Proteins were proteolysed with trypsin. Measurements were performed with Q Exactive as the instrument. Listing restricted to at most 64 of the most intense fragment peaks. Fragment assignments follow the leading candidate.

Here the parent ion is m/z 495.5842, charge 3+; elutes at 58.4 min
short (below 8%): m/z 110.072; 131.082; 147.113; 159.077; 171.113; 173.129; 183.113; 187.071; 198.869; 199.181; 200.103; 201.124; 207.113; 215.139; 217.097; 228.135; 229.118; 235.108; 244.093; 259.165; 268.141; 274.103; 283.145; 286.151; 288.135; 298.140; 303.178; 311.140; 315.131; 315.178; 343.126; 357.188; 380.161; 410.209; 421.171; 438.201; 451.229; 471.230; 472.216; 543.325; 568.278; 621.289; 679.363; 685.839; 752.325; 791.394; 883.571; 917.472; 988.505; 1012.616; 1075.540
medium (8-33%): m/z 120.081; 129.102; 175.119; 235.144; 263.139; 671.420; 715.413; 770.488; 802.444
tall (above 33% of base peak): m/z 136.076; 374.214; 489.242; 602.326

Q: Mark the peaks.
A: 489.242 -> y4; 602.326 -> y5; 374.214 -> y3; 136.076 -> Imm-Y; 120.081 -> Imm-F; 235.144 -> a2; 175.119 -> y1; 263.139 -> b2; 802.444 -> y7; 715.413 -> y6; 421.171 -> internal FSAD; 472.216 -> y4-NH3; 283.145 -> internal YF-CO; 201.124 -> internal SL; 229.118 -> internal ID; 274.103 -> internal SAD; 917.472 -> y8; 286.151 -> y2-NH3; 988.505 -> y9; 1075.540 -> y10; 235.108 -> internal FS; 173.129 -> internal SL-CO; 159.077 -> internal SA; 187.071 -> internal AD; 207.113 -> internal FS-CO; 410.209 -> b3; 217.097 -> internal FS-H2O; 311.140 -> internal YF; 183.113 -> internal SL-H2O; 357.188 -> y3-NH3; 303.178 -> y2; 568.278 -> b5; 752.325 -> b7-H2O; 315.131 -> internal DAQ; 200.103 -> internal AQ; 131.082 -> internal SA-CO; 471.230 -> y4-H2O

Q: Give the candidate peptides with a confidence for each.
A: VYFSADSLIDAQR
Probability correct: 99%

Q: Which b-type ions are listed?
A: b2, b3 and b5.

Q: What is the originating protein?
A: Pyruvate, phosphate dikinase (FUT82_10535, A0AAE6IU69, Treponema phagedenis), residues 388 to 400 (not unique: other genes encoding it, 1).

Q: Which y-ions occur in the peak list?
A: y1, y2, y3, y4, y5, y6, y7, y8, y9 and y10.